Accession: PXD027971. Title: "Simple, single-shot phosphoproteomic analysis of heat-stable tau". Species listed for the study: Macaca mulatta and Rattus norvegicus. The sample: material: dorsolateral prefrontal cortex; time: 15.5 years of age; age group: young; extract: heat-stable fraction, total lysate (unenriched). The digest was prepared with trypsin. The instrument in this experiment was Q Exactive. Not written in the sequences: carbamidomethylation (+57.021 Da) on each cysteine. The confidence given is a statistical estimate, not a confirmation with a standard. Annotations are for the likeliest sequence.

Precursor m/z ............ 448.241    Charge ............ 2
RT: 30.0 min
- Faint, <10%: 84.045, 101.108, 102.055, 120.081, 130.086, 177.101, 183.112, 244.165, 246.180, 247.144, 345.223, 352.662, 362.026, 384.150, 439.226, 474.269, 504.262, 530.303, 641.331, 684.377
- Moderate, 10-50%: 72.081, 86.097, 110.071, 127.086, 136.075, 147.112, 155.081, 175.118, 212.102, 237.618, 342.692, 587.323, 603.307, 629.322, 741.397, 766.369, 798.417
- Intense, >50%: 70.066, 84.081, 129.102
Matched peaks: 175.12 [y(1)], 345.22 [y(3)], 530.30 [y(6)], 587.32 [y(7)], 684.38 [y(8)], 342.69 [y(8)(2+)], 741.40 [y(9)], 798.42 [y(10)], 155.08 [b(2)], 212.10 [b(3)], 127.09 [a(2)], 439.23 [int PGGAGV], 70.07 [imm. P], 72.08 [imm. V]
Peptide call: PGGPGGAGVAR
Reliability: 0.99
Other contenders: n/a
Formula: C37H62N14O12
Calculated monoisotopic mass: 894.4672 Da
Explained intensity: 34%
Backbone bonds with an ion: 7 of 10
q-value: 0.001
Precursor neutral mass: 894.467 Da
Termini: one end was not made by the enzyme
Order taken from the database: G6-G8, V9-A10